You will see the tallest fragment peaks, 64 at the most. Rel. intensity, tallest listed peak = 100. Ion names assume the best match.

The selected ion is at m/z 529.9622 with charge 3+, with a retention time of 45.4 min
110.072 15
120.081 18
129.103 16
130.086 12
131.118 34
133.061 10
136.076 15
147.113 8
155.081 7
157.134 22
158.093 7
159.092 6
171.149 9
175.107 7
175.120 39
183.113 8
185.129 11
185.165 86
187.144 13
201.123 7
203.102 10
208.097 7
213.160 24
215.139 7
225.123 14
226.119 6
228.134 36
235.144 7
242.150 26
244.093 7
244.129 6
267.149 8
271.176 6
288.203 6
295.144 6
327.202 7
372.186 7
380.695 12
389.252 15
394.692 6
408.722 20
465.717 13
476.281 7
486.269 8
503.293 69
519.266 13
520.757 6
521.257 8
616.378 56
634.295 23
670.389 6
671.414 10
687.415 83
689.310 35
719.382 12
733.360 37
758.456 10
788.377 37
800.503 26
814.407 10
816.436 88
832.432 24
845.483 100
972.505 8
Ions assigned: 175.120 (y1), 288.203 (y2), 389.252 (y3), 503.293 (y4), 616.378 (y5), 687.415 (y6), 800.503 (y7), 203.102 (b2), 689.310 (b6), 788.377 (b7), 394.692 (b7^2), 972.505 (b9), 158.093 (y1-17), 271.176 (y2-17), 486.269 (y4-17), 670.389 (y6-17), 175.107 (a2), 372.186 (internal-DKQ)
Sequence: TTDKQDVLAINTIR [0.99]
Chemical formula: C67H118N20O24
Calculated monoisotopic mass: 1586.8628 Da
Matched intensity: 34%
Bond coverage: 9 of 13
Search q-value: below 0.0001
Precursor neutral mass: 1586.865 Da

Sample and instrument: Origin (species): Myxococcus xanthus DK 1622. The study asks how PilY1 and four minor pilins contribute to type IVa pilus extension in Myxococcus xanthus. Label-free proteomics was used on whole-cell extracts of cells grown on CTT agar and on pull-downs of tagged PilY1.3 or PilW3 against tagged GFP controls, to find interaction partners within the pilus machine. Experimental condition: strain: DK1622 derivative. The digestion used trypsin. Run on Q Exactive.